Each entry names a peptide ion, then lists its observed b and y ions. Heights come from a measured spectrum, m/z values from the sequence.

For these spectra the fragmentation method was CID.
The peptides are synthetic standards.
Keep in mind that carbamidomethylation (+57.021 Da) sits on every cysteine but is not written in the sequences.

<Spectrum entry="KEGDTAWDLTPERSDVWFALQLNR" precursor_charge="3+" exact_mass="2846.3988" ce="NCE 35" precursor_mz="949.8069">
<data>
<Peak mz="266.124" intensity="0.01" assignment="b5++"/>
<Peak mz="289.162" intensity="0.01" assignment="y2"/>
<Peak mz="315.166" intensity="0.01" assignment="b3"/>
<Peak mz="322.198" intensity="0.01" assignment="y5++"/>
<Peak mz="402.246" intensity="0.01" assignment="y3"/>
<Peak mz="430.193" intensity="0.03" assignment="b4"/>
<Peak mz="431.251" intensity="0.01" assignment="y7++"/>
<Peak mz="452.196" intensity="0.01" assignment="b8++"/>
<Peak mz="524.290" intensity="0.01" assignment="y8++"/>
<Peak mz="530.305" intensity="0.01" assignment="y4"/>
<Peak mz="531.241" intensity="0.02" assignment="b5"/>
<Peak mz="559.262" intensity="0.01" assignment="b10++"/>
<Peak mz="602.278" intensity="0.02" assignment="b6"/>
<Peak mz="631.338" intensity="0.01" assignment="y10++"/>
<Peak mz="643.389" intensity="0.03" assignment="y5"/>
<Peak mz="672.309" intensity="0.01" assignment="b12++"/>
<Peak mz="714.426" intensity="0.04" assignment="y6"/>
<Peak mz="750.360" intensity="0.02" assignment="b13++"/>
<Peak mz="752.905" intensity="0.09" assignment="y12++"/>
<Peak mz="788.357" intensity="0.05" assignment="b7"/>
<Peak mz="793.876" intensity="0.02" assignment="b14++"/>
<Peak mz="817.426" intensity="0.02" assignment="y13++"/>
<Peak mz="851.389" intensity="0.14" assignment="b15++"/>
<Peak mz="861.494" intensity="0.07" assignment="y7"/>
<Peak mz="865.952" intensity="0.19" assignment="y14++"/>
<Peak mz="900.924" intensity="0.03" assignment="b16++"/>
<Peak mz="903.384" intensity="0.24" assignment="b8"/>
<Peak mz="916.476" intensity="0.16" assignment="y15++"/>
<Peak mz="973.018" intensity="1.00" assignment="y16++"/>
<Peak mz="993.963" intensity="0.02" assignment="b17++"/>
<Peak mz="1016.468" intensity="0.04" assignment="b9"/>
<Peak mz="1030.532" intensity="0.34" assignment="y17++"/>
<Peak mz="1047.573" intensity="0.07" assignment="y8"/>
<Peak mz="1067.497" intensity="0.02" assignment="b18++"/>
<Peak mz="1103.016" intensity="0.02" assignment="b19++"/>
<Peak mz="1117.516" intensity="0.03" assignment="b10"/>
<Peak mz="1123.571" intensity="0.22" assignment="y18++"/>
<Peak mz="1146.642" intensity="0.15" assignment="y9"/>
<Peak mz="1159.090" intensity="0.11" assignment="y19++"/>
<Peak mz="1159.558" intensity="0.11" assignment="b20++"/>
<Peak mz="1209.614" intensity="0.29" assignment="y20++"/>
<Peak mz="1214.569" intensity="0.01" assignment="b11"/>
<Peak mz="1223.587" intensity="0.02" assignment="b21++"/>
<Peak mz="1261.669" intensity="0.01" assignment="y10"/>
<Peak mz="1267.127" intensity="0.03" assignment="y21++"/>
<Peak mz="1280.129" intensity="0.01" assignment="b22++"/>
<Peak mz="1295.638" intensity="0.24" assignment="y22++"/>
<Peak mz="1337.151" intensity="0.02" assignment="b23++"/>
<Peak mz="1343.611" intensity="0.01" assignment="b12"/>
<Peak mz="1348.701" intensity="0.02" assignment="y11"/>
<Peak mz="1360.159" intensity="0.20" assignment="y23++"/>
<Peak mz="1499.713" intensity="0.01" assignment="b13"/>
<Peak mz="1504.802" intensity="0.01" assignment="y12"/>
<Peak mz="1586.745" intensity="0.01" assignment="b14"/>
<Peak mz="1633.844" intensity="0.01" assignment="y13"/>
<Peak mz="1701.771" intensity="0.01" assignment="b15"/>
<Peak mz="1730.897" intensity="0.01" assignment="y14"/>
<Peak mz="1800.840" intensity="0.01" assignment="b16"/>
<Peak mz="1831.945" intensity="0.01" assignment="y15"/>
<Peak mz="1945.029" intensity="0.01" assignment="y16"/>
<Peak mz="1986.919" intensity="0.01" assignment="b17"/>
</data>
</Spectrum>

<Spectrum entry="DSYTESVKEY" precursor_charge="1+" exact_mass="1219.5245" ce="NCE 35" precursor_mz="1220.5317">
<data>
<Peak mz="366.130" intensity="0.01" assignment="b3"/>
<Peak mz="439.219" intensity="0.14" assignment="y3"/>
<Peak mz="467.177" intensity="0.02" assignment="b4"/>
<Peak mz="538.287" intensity="0.04" assignment="y4"/>
<Peak mz="596.220" intensity="0.03" assignment="b5"/>
<Peak mz="625.319" intensity="0.09" assignment="y5"/>
<Peak mz="683.252" intensity="0.05" assignment="b6"/>
<Peak mz="754.362" intensity="0.04" assignment="y6"/>
<Peak mz="782.320" intensity="0.07" assignment="b7"/>
<Peak mz="855.409" intensity="0.06" assignment="y7"/>
<Peak mz="910.415" intensity="0.02" assignment="b8"/>
<Peak mz="1018.473" intensity="0.04" assignment="y8"/>
<Peak mz="1039.458" intensity="1.00" assignment="b9"/>
<Peak mz="1105.505" intensity="0.24" assignment="y9"/>
</data>
</Spectrum>

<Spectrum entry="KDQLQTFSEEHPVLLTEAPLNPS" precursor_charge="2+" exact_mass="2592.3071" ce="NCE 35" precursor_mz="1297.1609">
<data>
<Peak mz="372.188" intensity="0.01" assignment="b3"/>
<Peak mz="430.230" intensity="0.01" assignment="y4"/>
<Peak mz="485.272" intensity="0.01" assignment="b4"/>
<Peak mz="527.282" intensity="0.10" assignment="y5"/>
<Peak mz="598.320" intensity="0.06" assignment="y6"/>
<Peak mz="613.330" intensity="0.02" assignment="b5"/>
<Peak mz="672.315" intensity="0.01" assignment="b11++"/>
<Peak mz="694.383" intensity="0.02" assignment="y13++"/>
<Peak mz="714.378" intensity="0.02" assignment="b6"/>
<Peak mz="720.841" intensity="0.01" assignment="b12++"/>
<Peak mz="727.362" intensity="0.02" assignment="y7"/>
<Peak mz="770.376" intensity="0.01" assignment="b13++"/>
<Peak mz="823.425" intensity="0.01" assignment="y15++"/>
<Peak mz="828.410" intensity="0.02" assignment="y8"/>
<Peak mz="861.446" intensity="0.05" assignment="b7"/>
<Peak mz="883.460" intensity="0.06" assignment="b15++"/>
<Peak mz="933.983" intensity="0.02" assignment="b16++"/>
<Peak mz="940.475" intensity="0.01" assignment="y17++"/>
<Peak mz="941.494" intensity="0.02" assignment="y9"/>
<Peak mz="948.479" intensity="0.02" assignment="b8"/>
<Peak mz="998.505" intensity="0.07" assignment="b17++"/>
<Peak mz="1034.023" intensity="0.17" assignment="b18++"/>
<Peak mz="1054.578" intensity="0.02" assignment="y10"/>
<Peak mz="1077.521" intensity="0.06" assignment="b9"/>
<Peak mz="1082.550" intensity="0.04" assignment="b19++"/>
<Peak mz="1111.571" intensity="0.01" assignment="y20++"/>
<Peak mz="1139.092" intensity="0.21" assignment="b20++"/>
<Peak mz="1153.646" intensity="0.02" assignment="y11"/>
<Peak mz="1175.600" intensity="0.02" assignment="y21++"/>
<Peak mz="1196.113" intensity="1.00" assignment="b21++"/>
<Peak mz="1206.564" intensity="0.12" assignment="b10"/>
<Peak mz="1244.640" intensity="0.08" assignment="b22++"/>
<Peak mz="1250.699" intensity="0.06" assignment="y12"/>
<Peak mz="1343.623" intensity="0.28" assignment="b11"/>
<Peak mz="1387.758" intensity="0.05" assignment="y13"/>
<Peak mz="1440.675" intensity="0.01" assignment="b12"/>
<Peak mz="1516.801" intensity="0.02" assignment="y14"/>
<Peak mz="1539.744" intensity="0.08" assignment="b13"/>
<Peak mz="1645.843" intensity="0.02" assignment="y15"/>
<Peak mz="1652.828" intensity="0.09" assignment="b14"/>
<Peak mz="1732.875" intensity="0.04" assignment="y16"/>
<Peak mz="1765.912" intensity="0.12" assignment="b15"/>
<Peak mz="1866.960" intensity="0.02" assignment="b16"/>
<Peak mz="1879.944" intensity="0.03" assignment="y17"/>
<Peak mz="1980.991" intensity="0.03" assignment="y18"/>
<Peak mz="1996.002" intensity="0.10" assignment="b17"/>
</data>
</Spectrum>

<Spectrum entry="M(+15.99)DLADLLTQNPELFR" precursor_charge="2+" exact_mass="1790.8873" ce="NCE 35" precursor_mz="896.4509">
<data>
<Peak mz="263.070" intensity="0.02" assignment="b2"/>
<Peak mz="322.187" intensity="0.07" assignment="y2"/>
<Peak mz="376.154" intensity="0.11" assignment="b3"/>
<Peak mz="435.271" intensity="0.07" assignment="y3"/>
<Peak mz="447.191" intensity="0.06" assignment="b4"/>
<Peak mz="452.238" intensity="0.01" assignment="y7++"/>
<Peak mz="559.304" intensity="0.01" assignment="y9++"/>
<Peak mz="562.218" intensity="0.10" assignment="b5"/>
<Peak mz="564.314" intensity="0.03" assignment="y4"/>
<Peak mz="615.846" intensity="0.01" assignment="y10++"/>
<Peak mz="661.367" intensity="0.69" assignment="y5"/>
<Peak mz="673.359" intensity="0.02" assignment="y11++"/>
<Peak mz="675.302" intensity="0.20" assignment="b6"/>
<Peak mz="708.878" intensity="0.01" assignment="y12++"/>
<Peak mz="765.420" intensity="0.02" assignment="y13++"/>
<Peak mz="775.410" intensity="0.78" assignment="y6"/>
<Peak mz="788.386" intensity="0.37" assignment="b7"/>
<Peak mz="889.434" intensity="0.01" assignment="b8"/>
<Peak mz="903.468" intensity="0.23" assignment="y7"/>
<Peak mz="1004.516" intensity="1.00" assignment="y8"/>
<Peak mz="1017.492" intensity="0.24" assignment="b9"/>
<Peak mz="1117.600" intensity="0.50" assignment="y9"/>
<Peak mz="1131.535" intensity="0.27" assignment="b10"/>
<Peak mz="1228.588" intensity="0.01" assignment="b11"/>
<Peak mz="1230.684" intensity="0.16" assignment="y10"/>
<Peak mz="1345.711" intensity="0.19" assignment="y11"/>
<Peak mz="1357.630" intensity="0.03" assignment="b12"/>
<Peak mz="1416.748" intensity="0.11" assignment="y12"/>
<Peak mz="1470.714" intensity="0.07" assignment="b13"/>
<Peak mz="1529.832" intensity="0.01" assignment="y13"/>
<Peak mz="1617.783" intensity="0.06" assignment="b14"/>
<Peak mz="1644.859" intensity="0.01" assignment="y14"/>
</data>
</Spectrum>

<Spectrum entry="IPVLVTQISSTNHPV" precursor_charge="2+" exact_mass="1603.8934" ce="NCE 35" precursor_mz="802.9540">
<data>
<Peak mz="310.213" intensity="0.24" assignment="b3"/>
<Peak mz="352.198" intensity="0.03" assignment="y3"/>
<Peak mz="371.180" intensity="0.01" assignment="y7++"/>
<Peak mz="423.297" intensity="0.11" assignment="b4"/>
<Peak mz="427.722" intensity="0.01" assignment="y8++"/>
<Peak mz="466.241" intensity="0.04" assignment="y4"/>
<Peak mz="522.365" intensity="0.21" assignment="b5"/>
<Peak mz="542.275" intensity="0.02" assignment="y10++"/>
<Peak mz="567.289" intensity="0.10" assignment="y5"/>
<Peak mz="623.413" intensity="0.07" assignment="b6"/>
<Peak mz="648.351" intensity="0.02" assignment="y12++"/>
<Peak mz="654.321" intensity="0.41" assignment="y6"/>
<Peak mz="695.888" intensity="0.72" assignment="b13++"/>
<Peak mz="697.886" intensity="0.02" assignment="y13++"/>
<Peak mz="741.353" intensity="0.66" assignment="y7"/>
<Peak mz="744.414" intensity="0.04" assignment="b14++"/>
<Peak mz="746.412" intensity="0.17" assignment="y14++"/>
<Peak mz="751.471" intensity="0.31" assignment="b7"/>
<Peak mz="854.437" intensity="0.44" assignment="y8"/>
<Peak mz="864.555" intensity="0.23" assignment="b8"/>
<Peak mz="951.587" intensity="0.09" assignment="b9"/>
<Peak mz="982.495" intensity="0.22" assignment="y9"/>
<Peak mz="1038.619" intensity="0.02" assignment="b10"/>
<Peak mz="1083.543" intensity="1.00" assignment="y10"/>
<Peak mz="1139.667" intensity="0.01" assignment="b11"/>
<Peak mz="1182.611" intensity="0.41" assignment="y11"/>
<Peak mz="1253.710" intensity="0.05" assignment="b12"/>
<Peak mz="1295.695" intensity="0.23" assignment="y12"/>
<Peak mz="1390.769" intensity="0.19" assignment="b13"/>
<Peak mz="1394.764" intensity="0.09" assignment="y13"/>
<Peak mz="1491.817" intensity="0.01" assignment="y14"/>
</data>
</Spectrum>

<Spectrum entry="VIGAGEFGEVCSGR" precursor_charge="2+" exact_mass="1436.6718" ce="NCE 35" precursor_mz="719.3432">
<data>
<Peak mz="213.160" intensity="0.03" assignment="b2"/>
<Peak mz="232.140" intensity="0.02" assignment="y2"/>
<Peak mz="270.181" intensity="0.07" assignment="b3"/>
<Peak mz="319.172" intensity="0.08" assignment="y3"/>
<Peak mz="341.218" intensity="0.05" assignment="b4"/>
<Peak mz="382.671" intensity="0.01" assignment="y7++"/>
<Peak mz="398.240" intensity="0.03" assignment="b5"/>
<Peak mz="456.206" intensity="0.01" assignment="y8++"/>
<Peak mz="479.203" intensity="0.44" assignment="y4"/>
<Peak mz="527.282" intensity="0.17" assignment="b6"/>
<Peak mz="549.238" intensity="0.03" assignment="y10++"/>
<Peak mz="578.271" intensity="0.37" assignment="y5"/>
<Peak mz="584.756" intensity="0.06" assignment="y11++"/>
<Peak mz="613.267" intensity="1.00" assignment="y12++"/>
<Peak mz="669.809" intensity="0.19" assignment="y13++"/>
<Peak mz="674.351" intensity="0.28" assignment="b7"/>
<Peak mz="707.314" intensity="0.15" assignment="y6"/>
<Peak mz="731.372" intensity="0.02" assignment="b8"/>
<Peak mz="764.336" intensity="0.79" assignment="y7"/>
<Peak mz="860.415" intensity="0.16" assignment="b9"/>
<Peak mz="911.404" intensity="0.78" assignment="y8"/>
<Peak mz="959.483" intensity="0.24" assignment="b10"/>
<Peak mz="1040.447" intensity="0.15" assignment="y9"/>
<Peak mz="1097.468" intensity="0.51" assignment="y10"/>
<Peak mz="1119.514" intensity="0.08" assignment="b11"/>
<Peak mz="1168.505" intensity="0.09" assignment="y11"/>
<Peak mz="1206.546" intensity="0.03" assignment="b12"/>
<Peak mz="1225.527" intensity="0.46" assignment="y12"/>
<Peak mz="1263.567" intensity="0.03" assignment="b13"/>
<Peak mz="1338.611" intensity="0.01" assignment="y13"/>
</data>
</Spectrum>

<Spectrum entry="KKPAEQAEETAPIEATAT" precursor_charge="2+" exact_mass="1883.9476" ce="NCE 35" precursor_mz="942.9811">
<data>
<Peak mz="292.150" intensity="0.01" assignment="y3"/>
<Peak mz="354.250" intensity="0.01" assignment="b3"/>
<Peak mz="363.187" intensity="0.01" assignment="y4"/>
<Peak mz="425.287" intensity="0.01" assignment="b4"/>
<Peak mz="492.230" intensity="0.02" assignment="y5"/>
<Peak mz="506.259" intensity="0.01" assignment="b9++"/>
<Peak mz="554.330" intensity="0.03" assignment="b5"/>
<Peak mz="592.301" intensity="0.01" assignment="b11++"/>
<Peak mz="605.314" intensity="0.01" assignment="y6"/>
<Peak mz="640.828" intensity="0.02" assignment="b12++"/>
<Peak mz="682.388" intensity="0.04" assignment="b6"/>
<Peak mz="697.370" intensity="0.03" assignment="b13++"/>
<Peak mz="702.367" intensity="0.25" assignment="y7"/>
<Peak mz="753.425" intensity="0.08" assignment="b7"/>
<Peak mz="761.891" intensity="0.26" assignment="b14++"/>
<Peak mz="773.404" intensity="0.06" assignment="y8"/>
<Peak mz="797.410" intensity="0.46" assignment="b15++"/>
<Peak mz="847.933" intensity="0.74" assignment="b16++"/>
<Peak mz="874.452" intensity="0.49" assignment="y9"/>
<Peak mz="878.934" intensity="0.01" assignment="y17++"/>
<Peak mz="882.468" intensity="0.11" assignment="b8"/>
<Peak mz="883.452" intensity="1.00" assignment="b17++"/>
<Peak mz="1003.494" intensity="0.02" assignment="y10"/>
<Peak mz="1011.511" intensity="0.14" assignment="b9"/>
<Peak mz="1112.558" intensity="0.14" assignment="b10"/>
<Peak mz="1132.537" intensity="0.01" assignment="y11"/>
<Peak mz="1183.595" intensity="0.68" assignment="b11"/>
<Peak mz="1203.574" intensity="0.01" assignment="y12"/>
<Peak mz="1280.648" intensity="0.01" assignment="b12"/>
<Peak mz="1331.633" intensity="0.02" assignment="y13"/>
<Peak mz="1393.732" intensity="0.15" assignment="b13"/>
<Peak mz="1460.675" intensity="0.01" assignment="y14"/>
<Peak mz="1522.775" intensity="0.05" assignment="b14"/>
<Peak mz="1531.712" intensity="0.01" assignment="y15"/>
<Peak mz="1593.812" intensity="0.03" assignment="b15"/>
<Peak mz="1628.765" intensity="0.08" assignment="y16"/>
<Peak mz="1694.859" intensity="0.01" assignment="b16"/>
<Peak mz="1756.860" intensity="0.01" assignment="y17"/>
<Peak mz="1765.897" intensity="0.01" assignment="b17"/>
</data>
</Spectrum>